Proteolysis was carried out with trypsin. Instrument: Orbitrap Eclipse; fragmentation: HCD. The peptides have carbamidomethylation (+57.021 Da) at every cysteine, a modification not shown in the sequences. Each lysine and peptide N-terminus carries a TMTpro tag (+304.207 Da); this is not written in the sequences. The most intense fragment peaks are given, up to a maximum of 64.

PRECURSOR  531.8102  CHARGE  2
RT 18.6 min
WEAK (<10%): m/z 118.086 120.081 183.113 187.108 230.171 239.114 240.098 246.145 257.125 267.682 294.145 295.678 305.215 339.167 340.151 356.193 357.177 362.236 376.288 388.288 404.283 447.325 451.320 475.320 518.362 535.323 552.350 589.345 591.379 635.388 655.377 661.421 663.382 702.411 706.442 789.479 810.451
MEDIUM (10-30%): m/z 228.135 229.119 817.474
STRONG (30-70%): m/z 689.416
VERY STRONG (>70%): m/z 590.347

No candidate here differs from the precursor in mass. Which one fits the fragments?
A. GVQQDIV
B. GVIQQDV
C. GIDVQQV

Select C (GIDVQQV). How many b and y ions does each candidate match? 2 for A, 2 for B and 7 for C.

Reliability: 99%
Fragment ions: 118.086 y1 | 228.135 y2-H2O | 229.119 y2-NH3 | 246.145 y2 | 257.125 int. QQ | 305.215 intact tag | 356.193 y3-H2O | 357.177 y3-NH3 | 362.236 b1 | 447.325 a2 | 475.320 b2 | 590.347 b3 | 661.421 a4 | 689.416 b4 | 789.479 a5 | 817.474 b5